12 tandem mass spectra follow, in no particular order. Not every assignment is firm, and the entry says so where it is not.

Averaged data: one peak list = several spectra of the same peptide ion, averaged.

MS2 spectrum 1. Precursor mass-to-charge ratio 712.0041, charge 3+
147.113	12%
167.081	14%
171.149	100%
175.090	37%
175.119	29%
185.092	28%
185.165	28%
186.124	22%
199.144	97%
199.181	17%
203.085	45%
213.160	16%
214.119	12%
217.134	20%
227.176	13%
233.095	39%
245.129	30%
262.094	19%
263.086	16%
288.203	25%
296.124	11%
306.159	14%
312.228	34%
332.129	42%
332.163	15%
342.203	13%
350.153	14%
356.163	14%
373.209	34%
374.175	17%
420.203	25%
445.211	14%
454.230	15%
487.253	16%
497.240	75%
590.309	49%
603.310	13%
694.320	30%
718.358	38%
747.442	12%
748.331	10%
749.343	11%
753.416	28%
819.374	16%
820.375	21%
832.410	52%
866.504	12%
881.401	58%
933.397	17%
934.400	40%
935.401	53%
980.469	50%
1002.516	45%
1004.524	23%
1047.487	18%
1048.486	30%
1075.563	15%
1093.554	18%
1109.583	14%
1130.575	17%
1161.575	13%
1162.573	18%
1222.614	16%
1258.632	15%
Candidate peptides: {"VNVMNREMLLDAMEN[+0.9840]PEK": "70%", "VNVMN[+0.9840]REMLLDAMENPEK": "10%", "VN[+0.9840]VMNREMLLDAMENPEK": "5%"}
Taxon: Escherichia coli
Ion assignments under the best match:
| m/z | ion |
|---|---|
| 147.113 | y1 |
| 373.209 | y3 |
| 748.331 | y6 |
| 819.374 | y7 |
| 934.400 | y8 |
| 1047.487 | y9 |
| 214.119 | b2 |
| 881.401 | b15²⁺ |
| 186.124 | a2 |

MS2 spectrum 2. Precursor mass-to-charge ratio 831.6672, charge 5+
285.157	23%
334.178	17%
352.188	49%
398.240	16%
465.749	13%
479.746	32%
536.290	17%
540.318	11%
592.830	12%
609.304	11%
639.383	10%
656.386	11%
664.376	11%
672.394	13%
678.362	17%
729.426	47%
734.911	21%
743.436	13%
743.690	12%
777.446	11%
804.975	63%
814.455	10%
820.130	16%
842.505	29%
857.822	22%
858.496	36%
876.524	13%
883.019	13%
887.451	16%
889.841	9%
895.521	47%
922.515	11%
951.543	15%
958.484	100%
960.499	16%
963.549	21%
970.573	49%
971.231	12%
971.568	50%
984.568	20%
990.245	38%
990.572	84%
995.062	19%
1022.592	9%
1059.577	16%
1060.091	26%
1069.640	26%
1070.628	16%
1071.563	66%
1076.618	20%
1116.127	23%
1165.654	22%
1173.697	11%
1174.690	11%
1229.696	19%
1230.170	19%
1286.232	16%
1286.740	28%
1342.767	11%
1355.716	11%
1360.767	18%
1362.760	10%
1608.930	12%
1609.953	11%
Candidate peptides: {"VGSKIDTEGALLGN[+0.9840]IILQ[+0.9840]VLESHGVPTVNKVQLGTTPVVR": "90%"}
Taxon: Escherichia coli
Ion assignments:
| m/z | ion |
|---|---|
| 672.394 | y6 |
| 729.426 | y7 |
| 842.505 | y8 |
| 970.573 | y9 |
| 1069.640 | y10 |
| 656.386 | y12²⁺ |
| 1608.930 | y15 |
| 804.975 | y15²⁺ |
| 883.019 | y17²⁺ |
| 951.543 | y18²⁺ |
| 995.062 | y19²⁺ |
| 1059.577 | y20²⁺ |
| 1116.127 | y21²⁺ |
| 1165.654 | y22²⁺ |
| 777.446 | y22³⁺ |
| 1230.170 | y23²⁺ |
| 1286.740 | y24²⁺ |
| 887.451 | b9 |
| 958.484 | b10 |
| 479.746 | b10²⁺ |
| 1071.563 | b11 |
| 536.290 | b11²⁺ |
| 592.830 | b12²⁺ |
| 398.240 | internal-VQLG |
| 540.318 | internal-PTVNK |
| 639.383 | internal-PTVNKV |
| 971.568 | y9 M+1 |
| 1060.091 | y20²⁺ M+1 |
| 1070.628 | y10 M+1 |
| 1609.953 | y15 M+1 |

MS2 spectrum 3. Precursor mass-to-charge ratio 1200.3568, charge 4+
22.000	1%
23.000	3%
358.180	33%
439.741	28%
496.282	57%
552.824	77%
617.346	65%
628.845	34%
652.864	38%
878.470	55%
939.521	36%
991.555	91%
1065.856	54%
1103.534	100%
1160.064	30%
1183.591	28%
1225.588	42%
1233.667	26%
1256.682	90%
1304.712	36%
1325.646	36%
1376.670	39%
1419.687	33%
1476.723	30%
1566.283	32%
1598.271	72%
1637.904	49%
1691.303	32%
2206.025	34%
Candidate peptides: {"VPSNPIAQALLEALGEPM[+15.9949]LSTSLMLPGSEFTESDPEEIKDRLEK": "85%", "anything else": "15%"}
Taxon: Escherichia coli
Ion assignments:
| m/z | ion |
|---|---|
| 1256.682 | y10 |
| 628.845 | y10²⁺ |
| 1103.534 | y19²⁺ |
| 1160.064 | y20²⁺ |
| 1225.588 | y21²⁺ |
| 1325.646 | y23²⁺ |
| 1419.687 | y25²⁺ |
| 1598.271 | y28²⁺ |
| 1065.856 | y28³⁺ |
| 1691.303 | y30²⁺ |
| 878.470 | b9 |
| 991.555 | b10 |
| 1304.712 | b13 |
| 1566.283 | y28-CH4SO²⁺ |
| 358.180 | internal-PM[+15.9949]L |

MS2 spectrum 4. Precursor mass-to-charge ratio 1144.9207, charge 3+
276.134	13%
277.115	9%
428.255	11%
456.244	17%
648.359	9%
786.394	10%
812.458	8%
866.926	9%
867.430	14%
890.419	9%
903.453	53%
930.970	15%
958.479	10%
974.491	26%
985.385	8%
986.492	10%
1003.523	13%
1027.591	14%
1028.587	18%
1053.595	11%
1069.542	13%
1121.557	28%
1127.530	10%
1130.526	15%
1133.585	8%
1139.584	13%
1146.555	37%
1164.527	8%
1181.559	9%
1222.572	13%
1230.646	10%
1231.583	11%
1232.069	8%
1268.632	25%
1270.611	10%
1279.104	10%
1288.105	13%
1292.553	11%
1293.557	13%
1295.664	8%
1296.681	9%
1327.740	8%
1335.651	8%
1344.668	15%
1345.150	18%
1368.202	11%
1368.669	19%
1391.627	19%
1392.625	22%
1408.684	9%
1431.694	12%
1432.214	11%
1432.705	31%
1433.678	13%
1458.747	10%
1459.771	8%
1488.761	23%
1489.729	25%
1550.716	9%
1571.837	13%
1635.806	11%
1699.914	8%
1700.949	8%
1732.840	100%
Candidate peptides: {"VEAGVIKDQLN[+0.9840]QYLKPFGYFFAPELSTSNR": "98%"}
Taxon: Escherichia coli
Ion assignments:
| m/z | ion |
|---|---|
| 903.453 | y8 |
| 974.491 | y9 |
| 1121.557 | y10 |
| 1268.632 | y11 |
| 1431.694 | y12 |
| 1635.806 | y14 |
| 1732.840 | y15 |
| 866.926 | y15²⁺ |
| 930.970 | y16²⁺ |
| 1368.669 | y23²⁺ |
| 1432.705 | y24²⁺ |
| 456.244 | b5 |
| 812.458 | b8 |
| 1053.595 | b10 |
| 1296.681 | b12 |
| 1459.771 | b13 |
| 1700.949 | b15 |
| 1181.559 | y20-H2O²⁺ |
| 428.255 | a5 |
| 867.430 | y15²⁺ M+1 |

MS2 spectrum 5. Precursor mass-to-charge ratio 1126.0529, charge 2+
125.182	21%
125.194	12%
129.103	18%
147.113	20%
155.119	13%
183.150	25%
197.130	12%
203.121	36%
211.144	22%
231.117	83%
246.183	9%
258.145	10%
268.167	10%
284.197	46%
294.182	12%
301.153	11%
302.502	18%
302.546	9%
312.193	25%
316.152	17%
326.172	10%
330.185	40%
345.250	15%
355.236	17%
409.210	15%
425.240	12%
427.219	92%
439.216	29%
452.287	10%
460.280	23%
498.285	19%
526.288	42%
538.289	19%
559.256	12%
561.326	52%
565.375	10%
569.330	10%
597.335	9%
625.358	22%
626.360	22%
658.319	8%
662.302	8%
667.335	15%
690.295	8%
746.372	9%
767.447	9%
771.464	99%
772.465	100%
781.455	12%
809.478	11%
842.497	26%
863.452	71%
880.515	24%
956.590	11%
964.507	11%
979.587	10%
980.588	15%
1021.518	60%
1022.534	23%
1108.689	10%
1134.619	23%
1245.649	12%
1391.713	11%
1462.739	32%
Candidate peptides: {"VMVMN[+0.9840]GGVAEQIGTPVEVYEK": "99%"}
Taxon: Escherichia coli
Ion assignments:
| m/z | ion |
|---|---|
| 147.113 | y1 |
| 439.216 | y3 |
| 538.289 | y4 |
| 667.335 | y5 |
| 863.452 | y7 |
| 964.507 | y8 |
| 1021.518 | y9 |
| 1134.619 | y10 |
| 1391.713 | y12 |
| 1462.739 | y13 |
| 231.117 | b2 |
| 330.185 | b3 |
| 690.295 | b7 |
| 129.103 | y1-H2O |
| 258.145 | y2-H2O |
| 1245.649 | y11-NH3 |
| 203.121 | a2 |
| 662.302 | a7 |
| 326.172 | internal-PVE |
| 425.240 | internal-PVEV |
| 427.219 | internal-TPVE |
| 1022.534 | y9 M+1 |

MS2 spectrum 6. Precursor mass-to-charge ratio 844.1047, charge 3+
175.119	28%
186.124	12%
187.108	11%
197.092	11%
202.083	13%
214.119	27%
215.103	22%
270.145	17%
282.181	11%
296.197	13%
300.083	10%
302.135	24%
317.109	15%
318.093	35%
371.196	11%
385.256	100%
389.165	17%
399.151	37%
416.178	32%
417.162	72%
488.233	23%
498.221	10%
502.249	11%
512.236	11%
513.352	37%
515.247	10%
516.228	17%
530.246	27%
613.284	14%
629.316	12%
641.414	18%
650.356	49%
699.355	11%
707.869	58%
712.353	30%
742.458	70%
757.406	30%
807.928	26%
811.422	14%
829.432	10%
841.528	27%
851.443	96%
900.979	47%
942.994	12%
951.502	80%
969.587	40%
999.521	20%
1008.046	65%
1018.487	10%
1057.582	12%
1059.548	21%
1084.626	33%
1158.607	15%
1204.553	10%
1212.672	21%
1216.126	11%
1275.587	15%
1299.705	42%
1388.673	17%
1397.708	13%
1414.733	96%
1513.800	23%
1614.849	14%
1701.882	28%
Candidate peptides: {"VN[+0.9840]SDVLTVSTVN[+0.9840]SQDQVTQKPLR": "99%"}
Taxon: Escherichia coli
Ion assignments:
| m/z | ion |
|---|---|
| 175.119 | y1 |
| 385.256 | y3 |
| 513.352 | y4 |
| 641.414 | y5 |
| 742.458 | y6 |
| 841.528 | y7 |
| 969.587 | y8 |
| 1212.672 | y10 |
| 1299.705 | y11 |
| 650.356 | y11²⁺ |
| 1414.733 | y12 |
| 707.869 | y12²⁺ |
| 1513.800 | y13 |
| 757.406 | y13²⁺ |
| 1614.849 | y14 |
| 807.928 | y14²⁺ |
| 1701.882 | y15 |
| 851.443 | y15²⁺ |
| 900.979 | y16²⁺ |
| 951.502 | y17²⁺ |
| 1008.046 | y18²⁺ |
| 1057.582 | y19²⁺ |
| 1158.607 | y21²⁺ |
| 1216.126 | y22²⁺ |
| 215.103 | b2 |
| 302.135 | b3 |
| 417.162 | b4 |
| 516.228 | b5 |
| 629.316 | b6 |
| 829.432 | b8 |
| 1397.708 | y12-NH3 |
| 699.355 | y12-NH3²⁺ |
| 942.994 | y17-NH3²⁺ |
| 197.092 | b2-H2O |
| 399.151 | b4-H2O |
| 498.221 | b5-H2O |
| 712.353 | b7-H2O |
| 811.422 | b8-H2O |
| 187.108 | a2 |
| 389.165 | a4 |
| 488.233 | a5 |
| 300.083 | internal-N[+0.9840]SD-H2O |
| 318.093 | internal-N[+0.9840]SD |

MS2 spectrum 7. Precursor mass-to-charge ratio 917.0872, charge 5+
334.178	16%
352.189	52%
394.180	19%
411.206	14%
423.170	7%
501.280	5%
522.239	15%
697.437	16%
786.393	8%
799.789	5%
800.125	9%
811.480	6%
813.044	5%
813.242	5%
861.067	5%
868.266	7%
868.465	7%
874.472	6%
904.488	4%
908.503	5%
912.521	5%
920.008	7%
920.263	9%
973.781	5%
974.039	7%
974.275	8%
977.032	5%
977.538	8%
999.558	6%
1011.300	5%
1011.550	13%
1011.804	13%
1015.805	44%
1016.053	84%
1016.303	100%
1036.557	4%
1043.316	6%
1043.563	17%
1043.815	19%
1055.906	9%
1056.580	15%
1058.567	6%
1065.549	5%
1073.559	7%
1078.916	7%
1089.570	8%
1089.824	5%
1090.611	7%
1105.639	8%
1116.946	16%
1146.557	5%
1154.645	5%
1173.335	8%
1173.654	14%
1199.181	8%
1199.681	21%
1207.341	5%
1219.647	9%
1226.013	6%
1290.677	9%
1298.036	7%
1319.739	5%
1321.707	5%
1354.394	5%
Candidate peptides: {"VFM[+15.9949]QPASEGTGIIAGGAMRAVLEVAGVHNVLAKAYGSTNPINVVR": "90%"}
Taxon: Escherichia coli
Ion assignments:
| m/z | ion |
|---|---|
| 697.437 | y6 |
| 811.480 | y7 |
| 912.521 | y8 |
| 999.558 | y9 |
| 1056.580 | y10 |
| 1219.647 | y11 |
| 1290.677 | y12 |
| 908.503 | y17²⁺ |
| 977.032 | y18²⁺ |
| 1090.611 | y21²⁺ |
| 1078.916 | y32³⁺ |
| 1173.335 | y35³⁺ |
| 1226.013 | y37³⁺ |
| 1298.036 | y39³⁺ |
| 1321.707 | y40³⁺ |
| 394.180 | b3 |
| 522.239 | b4 |
| 977.538 | y18²⁺ M+1 |
| 1173.654 | y35³⁺ M+1 |

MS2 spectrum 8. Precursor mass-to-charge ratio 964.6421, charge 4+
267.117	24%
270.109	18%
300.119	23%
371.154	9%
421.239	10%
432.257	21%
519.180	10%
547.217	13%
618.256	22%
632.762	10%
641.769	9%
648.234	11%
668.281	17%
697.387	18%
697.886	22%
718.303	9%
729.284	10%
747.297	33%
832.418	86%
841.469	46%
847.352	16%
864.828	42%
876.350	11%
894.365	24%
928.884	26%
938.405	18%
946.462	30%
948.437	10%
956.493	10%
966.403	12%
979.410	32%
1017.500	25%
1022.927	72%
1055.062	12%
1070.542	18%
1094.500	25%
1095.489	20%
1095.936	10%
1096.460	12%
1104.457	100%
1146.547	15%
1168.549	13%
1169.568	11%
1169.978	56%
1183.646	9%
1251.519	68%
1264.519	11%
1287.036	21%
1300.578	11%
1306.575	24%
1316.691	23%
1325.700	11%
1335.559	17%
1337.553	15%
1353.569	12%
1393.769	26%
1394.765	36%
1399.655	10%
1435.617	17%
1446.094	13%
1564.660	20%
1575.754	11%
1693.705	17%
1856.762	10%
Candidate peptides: {"VDTC[+57.0215]AAEFATDTAYMYSTYEEEC[+57.0215]EAN[+0.9840]PSTDREK": "90%"}
Taxon: Escherichia coli
Ion assignments:
| m/z | ion |
|---|---|
| 432.257 | y3 |
| 832.418 | y7 |
| 1446.094 | y24²⁺ |
| 547.217 | b5 |
| 618.256 | b6 |
| 747.297 | b7 |
| 894.365 | b8 |
| 1353.569 | b13 |
| 1095.936 | y18-H2O²⁺ |
| 729.284 | b7-H2O |
| 876.350 | b8-H2O |
| 1264.519 | b12-H2O |
| 1335.559 | b13-H2O |
| 300.119 | internal-N[+0.9840]PS |
| 371.154 | internal-AN[+0.9840]PS |

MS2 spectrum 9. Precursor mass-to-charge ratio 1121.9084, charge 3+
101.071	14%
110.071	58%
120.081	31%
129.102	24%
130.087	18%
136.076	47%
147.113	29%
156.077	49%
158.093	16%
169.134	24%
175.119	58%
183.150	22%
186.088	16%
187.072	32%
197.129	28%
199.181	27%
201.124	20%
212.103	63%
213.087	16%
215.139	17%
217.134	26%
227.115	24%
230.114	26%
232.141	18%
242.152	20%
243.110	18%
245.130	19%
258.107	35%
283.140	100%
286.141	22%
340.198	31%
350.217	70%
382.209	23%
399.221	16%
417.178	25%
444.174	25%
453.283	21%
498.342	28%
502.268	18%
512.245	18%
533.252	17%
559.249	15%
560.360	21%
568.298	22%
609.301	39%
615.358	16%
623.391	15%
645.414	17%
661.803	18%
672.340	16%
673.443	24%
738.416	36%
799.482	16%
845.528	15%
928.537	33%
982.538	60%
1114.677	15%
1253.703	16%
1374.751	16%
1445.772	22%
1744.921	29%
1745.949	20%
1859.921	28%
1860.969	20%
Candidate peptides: {"VLHPLLTATQEGN[+0.9840]YN[+0.9840]GTEGISALPFN[+0.9840]GIILAH": "90%"}
Taxon: Escherichia coli
Ion assignments:
| m/z | ion |
|---|---|
| 156.077 | y1 |
| 227.115 | y2 |
| 340.198 | y3 |
| 453.283 | y4 |
| 623.391 | y6 |
| 738.416 | y7 |
| 982.538 | y9 |
| 1253.703 | y12 |
| 350.217 | b3 |
| 560.360 | b5 |
| 673.443 | b6 |
| 845.528 | b8 |
| 286.141 | internal-N[+0.9840]GI |
| 399.221 | internal-N[+0.9840]GII |
| 417.178 | internal-PFN[+0.9840]G |
| 101.071 | Q immonium |
| 110.071 | H immonium |
| 120.081 | F immonium |
| 136.076 | Y immonium |

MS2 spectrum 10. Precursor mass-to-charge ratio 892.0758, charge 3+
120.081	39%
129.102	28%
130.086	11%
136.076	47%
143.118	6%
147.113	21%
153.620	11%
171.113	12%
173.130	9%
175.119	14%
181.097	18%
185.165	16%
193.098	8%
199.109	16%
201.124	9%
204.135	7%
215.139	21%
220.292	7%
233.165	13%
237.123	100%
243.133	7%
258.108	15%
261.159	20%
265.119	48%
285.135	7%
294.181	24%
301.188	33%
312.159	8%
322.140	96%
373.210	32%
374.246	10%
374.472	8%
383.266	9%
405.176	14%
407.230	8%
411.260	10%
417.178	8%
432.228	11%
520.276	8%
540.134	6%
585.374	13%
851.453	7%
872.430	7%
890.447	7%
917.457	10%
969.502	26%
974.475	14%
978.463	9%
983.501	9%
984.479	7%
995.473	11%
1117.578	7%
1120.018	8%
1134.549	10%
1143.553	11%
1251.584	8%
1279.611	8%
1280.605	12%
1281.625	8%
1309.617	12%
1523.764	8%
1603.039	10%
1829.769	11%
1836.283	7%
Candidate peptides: {"TYGLPTIVTN[+0.9840]C[+57.0215]SN[+0.9840]NYGPYHFPEK": "80%", "TYGLPTIVTN[+0.9840]C[+57.0215]SNN[+0.9840]YGPYHFPEK": "5%", "anything else": "15%"}
Taxon: Escherichia coli
Ion assignments under the best match:
| m/z | ion |
|---|---|
| 147.113 | y1 |
| 373.210 | y3 |
| 520.276 | y4 |
| 917.457 | y7 |
| 974.475 | y8 |
| 1251.584 | y10 |
| 1829.769 | y15 |
| 265.119 | b2 |
| 322.140 | b3 |
| 129.102 | y1-H2O |
| 130.086 | y1-NH3 |
| 237.123 | a2 |
| 143.118 | internal-GL-CO |
| 171.113 | internal-GL |
| 173.130 | internal-VT-CO |
| 181.097 | internal-PT-H2O |
| 199.109 | internal-PT |
| 201.124 | internal-VT |
| 215.139 | internal-TI |
| 285.135 | internal-HF |
| 411.260 | internal-PTIV |
| 120.081 | F immonium |
| 136.076 | Y immonium |

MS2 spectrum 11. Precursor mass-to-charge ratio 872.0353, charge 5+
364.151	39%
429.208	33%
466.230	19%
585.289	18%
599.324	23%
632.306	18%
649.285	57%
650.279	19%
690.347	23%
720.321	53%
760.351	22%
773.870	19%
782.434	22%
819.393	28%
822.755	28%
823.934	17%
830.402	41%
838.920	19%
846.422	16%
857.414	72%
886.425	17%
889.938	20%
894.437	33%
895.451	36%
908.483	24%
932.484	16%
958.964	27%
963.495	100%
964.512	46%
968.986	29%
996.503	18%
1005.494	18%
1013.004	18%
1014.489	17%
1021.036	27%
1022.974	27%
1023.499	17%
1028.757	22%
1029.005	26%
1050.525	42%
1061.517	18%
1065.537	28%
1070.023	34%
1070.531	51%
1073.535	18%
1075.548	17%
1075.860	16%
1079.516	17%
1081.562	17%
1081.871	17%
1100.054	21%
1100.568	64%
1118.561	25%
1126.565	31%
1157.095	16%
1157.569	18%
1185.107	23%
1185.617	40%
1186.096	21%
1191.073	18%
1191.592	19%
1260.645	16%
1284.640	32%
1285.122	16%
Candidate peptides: {"VFNFDHVEVAANPVHLFYVLEQQIEREQFPQEQAER": "90%"}
Taxon: Escherichia coli
Ion assignments:
| m/z | ion |
|---|---|
| 632.306 | y5 |
| 857.414 | y7 |
| 429.208 | y7²⁺ |
| 773.870 | y12²⁺ |
| 830.402 | y13²⁺ |
| 894.437 | y14²⁺ |
| 1022.974 | y16²⁺ |
| 1079.516 | y17²⁺ |
| 760.351 | b6 |
| 838.920 | b15²⁺ |
| 895.451 | b16²⁺ |
| 968.986 | b17²⁺ |
| 1050.525 | b18²⁺ |
| 1100.054 | b19²⁺ |
| 1285.122 | b22²⁺ |
| 1075.548 | b27³⁺ |
| 1014.489 | y16-NH3²⁺ |
| 886.425 | b16-H2O²⁺ |

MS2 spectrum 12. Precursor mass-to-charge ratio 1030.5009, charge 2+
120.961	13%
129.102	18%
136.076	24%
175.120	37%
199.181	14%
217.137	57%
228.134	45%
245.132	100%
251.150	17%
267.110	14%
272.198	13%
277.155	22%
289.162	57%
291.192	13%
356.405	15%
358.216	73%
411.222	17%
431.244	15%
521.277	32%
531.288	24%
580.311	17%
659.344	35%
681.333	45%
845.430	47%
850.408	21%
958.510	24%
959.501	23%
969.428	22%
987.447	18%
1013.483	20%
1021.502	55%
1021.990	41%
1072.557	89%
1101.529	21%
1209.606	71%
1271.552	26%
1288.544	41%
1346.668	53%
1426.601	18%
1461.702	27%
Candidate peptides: {"VQEQ[+0.9840]LDHHNLWQLENR": "95%"}
Taxon: Escherichia coli
Ion assignments:
| m/z | ion |
|---|---|
| 175.120 | y1 |
| 289.162 | y2 |
| 531.288 | y4 |
| 659.344 | y5 |
| 845.430 | y6 |
| 958.510 | y7 |
| 1072.557 | y8 |
| 1209.606 | y9 |
| 1346.668 | y10 |
| 1461.702 | y11 |
| 228.134 | b2 |
| 1021.502 | precursor-H2O²⁺ |
| 1021.990 | precursor-NH3²⁺ |
| 959.501 | y7 M+1 |

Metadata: In terms of species, the sample is from Escherichia coli. MS/MS fragmentation: HCD.